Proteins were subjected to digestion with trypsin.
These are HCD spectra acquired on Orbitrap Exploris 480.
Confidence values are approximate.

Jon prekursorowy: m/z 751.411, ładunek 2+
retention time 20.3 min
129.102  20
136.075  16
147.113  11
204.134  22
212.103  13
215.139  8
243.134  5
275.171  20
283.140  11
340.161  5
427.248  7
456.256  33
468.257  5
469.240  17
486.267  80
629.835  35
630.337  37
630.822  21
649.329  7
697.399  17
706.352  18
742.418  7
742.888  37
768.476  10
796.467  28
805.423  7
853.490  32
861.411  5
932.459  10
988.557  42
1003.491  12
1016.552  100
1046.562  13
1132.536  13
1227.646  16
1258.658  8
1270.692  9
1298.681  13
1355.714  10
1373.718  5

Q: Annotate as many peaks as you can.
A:
y1 +K 147.113
y2 +G 204.134
y3 +A 275.171
y5 +PN 486.267
y6 +Y 649.329
y7 +G 706.352
y8 +V 805.423
y11 +AGL 1046.562
b4 456.256
b7 +AGL 697.399
b8 +V 796.467
b9 +G 853.490
b9²⁺ 427.248
b10 +Y 1016.552
b12 +PN 1227.646
b13 +A 1298.681
b14 +G 1355.714
y1-H2O 129.102
y5-NH3 469.240
a8 768.476
a10 988.557
a13 1270.692
internal-PN 212.103
internal-PNA 283.140
internal-PNAG 340.161
immonium Y 136.075

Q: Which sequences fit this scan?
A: RIADAGLVGYPNAGK 99%

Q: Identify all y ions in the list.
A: y1, y2, y3, y5, y6, y7, y8 and y11.

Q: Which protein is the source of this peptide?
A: GTPase Obg (obg, B2UQ30), residues 174 to 188.

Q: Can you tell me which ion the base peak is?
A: You are looking at b10 at m/z 1016.552, which corresponds to the first 10 residues (RIADAGLVGY), charge 1+.